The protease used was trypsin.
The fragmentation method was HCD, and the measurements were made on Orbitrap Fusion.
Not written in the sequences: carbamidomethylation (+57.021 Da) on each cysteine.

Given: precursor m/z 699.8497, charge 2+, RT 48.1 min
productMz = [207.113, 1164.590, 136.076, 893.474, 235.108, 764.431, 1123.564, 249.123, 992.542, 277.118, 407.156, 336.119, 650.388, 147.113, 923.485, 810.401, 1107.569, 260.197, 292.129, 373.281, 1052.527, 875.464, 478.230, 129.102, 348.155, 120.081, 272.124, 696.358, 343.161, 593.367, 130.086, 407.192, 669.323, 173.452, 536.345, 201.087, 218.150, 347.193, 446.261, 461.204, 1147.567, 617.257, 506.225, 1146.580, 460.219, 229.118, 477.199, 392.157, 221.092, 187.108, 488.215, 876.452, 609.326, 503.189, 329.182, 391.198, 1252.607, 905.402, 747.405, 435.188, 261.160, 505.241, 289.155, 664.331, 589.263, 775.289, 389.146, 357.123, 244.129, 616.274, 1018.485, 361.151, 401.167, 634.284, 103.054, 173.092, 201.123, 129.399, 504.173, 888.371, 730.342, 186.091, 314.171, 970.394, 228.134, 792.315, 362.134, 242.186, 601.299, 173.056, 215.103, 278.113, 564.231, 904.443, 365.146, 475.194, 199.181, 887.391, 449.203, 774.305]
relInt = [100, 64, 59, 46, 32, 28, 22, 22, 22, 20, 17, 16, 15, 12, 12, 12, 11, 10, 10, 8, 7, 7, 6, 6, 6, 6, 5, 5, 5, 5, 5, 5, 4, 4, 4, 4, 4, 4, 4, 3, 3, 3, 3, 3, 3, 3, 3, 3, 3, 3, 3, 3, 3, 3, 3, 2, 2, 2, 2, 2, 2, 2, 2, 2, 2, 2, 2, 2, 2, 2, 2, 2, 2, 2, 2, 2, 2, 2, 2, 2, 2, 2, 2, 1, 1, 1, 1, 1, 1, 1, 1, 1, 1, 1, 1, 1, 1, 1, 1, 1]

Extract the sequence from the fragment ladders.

Precursor neutral mass is 1397.685 Da (m/z 699.8497, charge state 2+).

y ladder as read from the C-terminus, with water plus a proton (19.018) as the base:
y1 147.113: +128.095 = K
y2 260.197: +113.084 = L/I
y3 373.281: +113.084 = L/I
y4 536.345: +163.064 = Y
y5 593.367: +57.022 = G
y6 650.388: +57.021 = G
y7 764.431: +114.043 = N
y8 893.474: +129.043 = E
y9 992.542: +99.068 = V
y10 1107.569: +115.027 = D
y11 1164.590: +57.021 = G
Final y -> MH+: 234.10 = possibly A + Y, or F + S, or H + P (order not shown)

b series from the N-terminal end, starting value H+ (1.007):
b2 235.108: +234.101 = possibly A + Y, or F + S, or H + P (order not shown)
b3 292.129: +57.021 = G
b4 407.156: +115.027 = D
b5 506.225: +99.069 = V

So far the sequence reads {234.101}GDVENGGYLLK, with masses in place of the unread parts. L is written for L/I.

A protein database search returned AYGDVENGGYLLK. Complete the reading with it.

AY weighs 234.100, for the gap of 234.101.
Its calculated mass is 1397.683 Da, and the precursor gives 1397.685.

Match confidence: 99%
Ions assigned: 207.113 is a2, 1164.590 is y11, 136.076 is imm Y, 893.474 is y8, 235.108 is b2, 764.431 is y7, 992.542 is y9, 407.156 is b4, 336.119 is int YGD, 650.388 is y6, 147.113 is y1, 1107.569 is y10, 260.197 is y2, 292.129 is b3, 373.281 is y3, 875.464 is y8-H2O, 478.230 is a5, 129.102 is y1-H2O, 272.124 is int GDV, 343.161 is int VEN, 593.367 is y5, 130.086 is y1-NH3, 536.345 is y4, 1147.567 is y11-NH3, 617.257 is b6-H2O, 506.225 is b5, 1146.580 is y11-H2O, 229.118 is int VE, 392.157 is int NGGY, 221.092 is int YG, 187.108 is int DV-CO, 488.215 is b5-H2O, 876.452 is y8-NH3, 391.198 is int GGYL, 747.405 is y7-NH3, 435.188 is int YGDV, 664.331 is y12 2+, 389.146 is b4-H2O, 401.167 is int GDVE, 201.123 is int VE-CO, 242.186 is y2-H2O, 173.056 is int GD, 215.103 is int DV, 278.113 is int GGY
Looks chimeric with: FEAELNSYVEAK/2 at m/z 700.34, with 218.150 is y2, 277.118 is b2, 347.193 is y3, 348.155 is b3, 446.261 is y4, 477.199 is b4, 609.326 is y5, 696.358 is y6, 810.401 is y7, 923.485 is y8, 1052.527 is y9, 1123.564 is y10, 1252.607 is y11